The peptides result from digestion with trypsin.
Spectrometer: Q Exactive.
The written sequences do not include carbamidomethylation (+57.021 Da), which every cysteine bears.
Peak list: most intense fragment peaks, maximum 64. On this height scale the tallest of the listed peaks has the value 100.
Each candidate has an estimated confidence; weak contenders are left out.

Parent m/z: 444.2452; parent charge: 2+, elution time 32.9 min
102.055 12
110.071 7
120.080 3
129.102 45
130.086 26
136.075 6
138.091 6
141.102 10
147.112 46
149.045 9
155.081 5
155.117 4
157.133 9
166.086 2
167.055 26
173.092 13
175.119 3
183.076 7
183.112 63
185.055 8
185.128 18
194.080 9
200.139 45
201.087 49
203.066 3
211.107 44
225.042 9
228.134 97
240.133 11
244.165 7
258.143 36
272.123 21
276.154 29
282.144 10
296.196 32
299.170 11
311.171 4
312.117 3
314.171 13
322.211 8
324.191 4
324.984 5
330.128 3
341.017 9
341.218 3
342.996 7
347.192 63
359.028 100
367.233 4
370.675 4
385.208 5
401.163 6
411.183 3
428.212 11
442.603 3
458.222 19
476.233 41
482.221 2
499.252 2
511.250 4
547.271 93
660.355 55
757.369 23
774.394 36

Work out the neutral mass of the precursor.
886.476 Da, from (m/z − 1.00728) × 2.

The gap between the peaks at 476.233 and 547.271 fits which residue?
The match is alanine (A): gap 71.038, residue mass 71.037.

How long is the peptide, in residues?
Peptide length = 8 residues.

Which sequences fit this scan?
LNIAEAEK
Confidence in the match: very strong, 99%

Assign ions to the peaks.
Imm-E at 102.06; y1-H2O at 129.10; y1-NH3 at 130.09; y1 at 147.11; internal-IA-CO at 157.13; internal-AE-CO at 173.09; internal-AE-H2O at 183.08; internal-IA at 185.13; a2 at 200.14; internal-AE at 201.09; b2-NH3 at 211.11; b2 at 228.13; y2-H2O at 258.14; internal-AEA at 272.12; y2 at 276.15; internal-NIA at 299.17; internal-EAE-H2O at 312.12; internal-IAE at 314.17; b3-NH3 at 324.19; internal-EAE at 330.13; b3 at 341.22; y3 at 347.19; internal-IAEA at 385.21; internal-AEAE at 401.16; internal-NIAE at 428.21; y4-H2O at 458.22; y4 at 476.23; y5 at 547.27; y6 at 660.36; y7-NH3 at 757.37; y7 at 774.39

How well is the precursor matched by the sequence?
Computed m/z 444.2453, giving -0.2 ppm error.

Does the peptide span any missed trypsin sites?
None.

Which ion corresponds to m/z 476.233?
That's y4 at m/z 476.233, in other words the last 4 residues (EAEK), charge 1+.